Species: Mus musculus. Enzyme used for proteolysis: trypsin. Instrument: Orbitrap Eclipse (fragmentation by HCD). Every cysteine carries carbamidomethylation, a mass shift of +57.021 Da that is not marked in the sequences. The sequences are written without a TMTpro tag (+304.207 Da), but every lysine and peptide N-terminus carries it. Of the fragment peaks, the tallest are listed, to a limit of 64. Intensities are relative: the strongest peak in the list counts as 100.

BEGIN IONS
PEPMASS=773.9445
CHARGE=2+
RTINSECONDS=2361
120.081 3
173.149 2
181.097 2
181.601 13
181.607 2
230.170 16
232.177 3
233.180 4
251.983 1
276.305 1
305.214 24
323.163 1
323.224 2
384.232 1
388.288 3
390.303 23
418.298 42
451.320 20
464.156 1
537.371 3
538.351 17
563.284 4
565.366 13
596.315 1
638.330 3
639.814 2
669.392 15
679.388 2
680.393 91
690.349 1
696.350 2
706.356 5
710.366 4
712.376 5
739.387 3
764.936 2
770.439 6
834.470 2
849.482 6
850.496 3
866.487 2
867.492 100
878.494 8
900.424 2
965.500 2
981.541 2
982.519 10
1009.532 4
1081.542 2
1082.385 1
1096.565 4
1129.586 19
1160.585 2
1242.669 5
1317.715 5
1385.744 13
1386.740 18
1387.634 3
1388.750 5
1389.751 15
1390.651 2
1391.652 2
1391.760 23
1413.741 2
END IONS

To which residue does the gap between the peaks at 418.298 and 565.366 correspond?
Gap 147.068: phenylalanine (F), residue mass 147.068.

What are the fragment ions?
451.320 [y1], 538.351 [y2], 669.392 [y3], 770.439 [y4], 867.492 [y5], 982.519 [y6], 1129.586 [y7], 418.298 [b1], 565.366 [b2], 680.393 [b3], 878.494 [b5], 1009.532 [b6], 1096.565 [b7], 849.482 [y5-H2O], 965.500 [y6-NH3], 390.303 [a1], 537.371 [a2], 850.496 [a5], 981.541 [a6], 764.936 [precursor-H2O^2], 120.081 [imm. F], 305.214 [tag ion]

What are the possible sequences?
IFDPTMSK - confident, 99%

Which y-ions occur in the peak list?
y1, y2, y3, y4, y5, y6 and y7.